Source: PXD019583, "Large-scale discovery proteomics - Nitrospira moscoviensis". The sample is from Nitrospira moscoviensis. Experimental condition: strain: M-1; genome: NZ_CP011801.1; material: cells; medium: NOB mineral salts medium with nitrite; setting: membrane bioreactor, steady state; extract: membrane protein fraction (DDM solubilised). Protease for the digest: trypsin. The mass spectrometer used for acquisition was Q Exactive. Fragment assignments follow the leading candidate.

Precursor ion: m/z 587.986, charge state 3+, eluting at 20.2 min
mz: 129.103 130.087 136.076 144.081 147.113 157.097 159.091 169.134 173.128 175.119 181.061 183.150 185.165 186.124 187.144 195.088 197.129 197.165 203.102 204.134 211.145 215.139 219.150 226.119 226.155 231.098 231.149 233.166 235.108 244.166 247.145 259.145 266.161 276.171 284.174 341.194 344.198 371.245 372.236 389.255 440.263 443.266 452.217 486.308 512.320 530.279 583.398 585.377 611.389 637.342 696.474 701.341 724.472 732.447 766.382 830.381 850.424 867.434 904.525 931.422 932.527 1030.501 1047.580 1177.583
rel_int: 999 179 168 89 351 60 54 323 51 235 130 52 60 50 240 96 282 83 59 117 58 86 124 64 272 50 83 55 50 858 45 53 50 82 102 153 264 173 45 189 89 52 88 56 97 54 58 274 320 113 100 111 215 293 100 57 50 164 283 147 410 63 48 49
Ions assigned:
ion	m/z
y1	147.113
y2	284.174
y3	341.194
y4	440.263
y6	701.341
y7	830.381
y9	1030.501
b2	276.171
b3	389.255
b4	486.308
b5	585.377
b6	732.447
y1-H2O	129.103
y1-NH3	130.087
y2-H2O	266.161
y6-CH4SO	637.342
y7-CH4SO	766.382
y8-CH4SO	867.434
b2-NH3	259.145
b3-H2O	371.245
b3-H2O^2	186.124
internal-PVF	344.198
internal-PVFV	443.266
Possible peptides: {"KFIPVFVTENM[+15.9949]VGHK": "secure"}
PTMs: oxidation on M11 | Formula: C82H128N20O21S | Matched intensity: 41% | Bond coverage: 11 of 14 | Protein: Small ribosomal subunit protein uS19 (rpsS, A0A0K2G9L0) | Precursor neutral mass: 1760.936 Da | Order not fixed by the main ion series: K1-F2, V7-T8, N10-M11